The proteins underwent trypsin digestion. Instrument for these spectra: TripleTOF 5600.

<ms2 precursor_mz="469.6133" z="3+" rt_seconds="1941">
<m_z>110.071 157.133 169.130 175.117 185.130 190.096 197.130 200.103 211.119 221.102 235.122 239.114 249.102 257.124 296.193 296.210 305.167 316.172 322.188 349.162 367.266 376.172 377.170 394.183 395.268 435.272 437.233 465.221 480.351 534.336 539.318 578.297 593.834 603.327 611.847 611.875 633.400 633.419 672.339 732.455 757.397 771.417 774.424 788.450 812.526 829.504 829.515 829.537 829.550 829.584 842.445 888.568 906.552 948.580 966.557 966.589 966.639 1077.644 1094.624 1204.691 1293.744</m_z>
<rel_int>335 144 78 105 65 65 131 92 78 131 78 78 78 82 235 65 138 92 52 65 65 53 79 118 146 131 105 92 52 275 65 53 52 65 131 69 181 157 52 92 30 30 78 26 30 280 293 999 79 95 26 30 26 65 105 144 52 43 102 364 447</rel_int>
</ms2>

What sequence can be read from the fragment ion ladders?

With m/z 469.6133 and charge 3+, the precursor has a neutral mass of 1405.818 Da.

Beginning at water plus a proton (19.018), read the y ions from the C-terminus:
y1 175.117: +156.099 = R
y2 322.188: +147.071 = F
y3 435.272: +113.084 = L/I
y4 534.336: +99.064 = V
y5 633.400: +99.064 = V
y7 829.537: +196.137 = maybe P + V; order not shown
y8 966.589: +137.052 = H
y ion 1293.744: +327.155 = an unresolved gap
Gap from the last y ion to MH+: 113.08 = L/I

b series from the N-terminal end, starting value H+ (1.007):
b2 185.130: +184.123 = maybe A + L/I; order not shown
b ion 578.297: +393.167 = an unresolved gap
b ion 774.424: +196.127 = maybe P + V; order not shown

The complement of y 1293.744 lies 71.04 from b 185.130: A
The complement of y 966.589 lies 256.11 from b 185.130: a mass that would fit Q + Q

What the steps support is LA[gap 256.11]H[gap 196.127]VVLFR; they leave the rest open. L = Leu or Ile.

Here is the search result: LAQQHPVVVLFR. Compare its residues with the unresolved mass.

QQ weighs 256.117, for the gap of 256.11.
PV weighs 196.121, for the gap of 196.127.
Peptide mass: 1405.819 Da (calculated).

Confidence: 99%
Peak identities:
110.071 → immonium H
157.133 → a2
175.117 → y1
185.130 → b2
197.130 → int(PV)
200.103 → int(AQ)
257.124 → int(QQ)
322.188 → y2
394.183 → int(QQH)
395.268 → int(PVVV)
435.272 → y3
465.221 → int(AQQH)
534.336 → y4
539.318 → y9-17^2
578.297 → b5
611.847 → y10^2
633.400 → y5
757.397 → b7-17
774.424 → b7
829.537 → y7
966.589 → y8
1293.744 → y11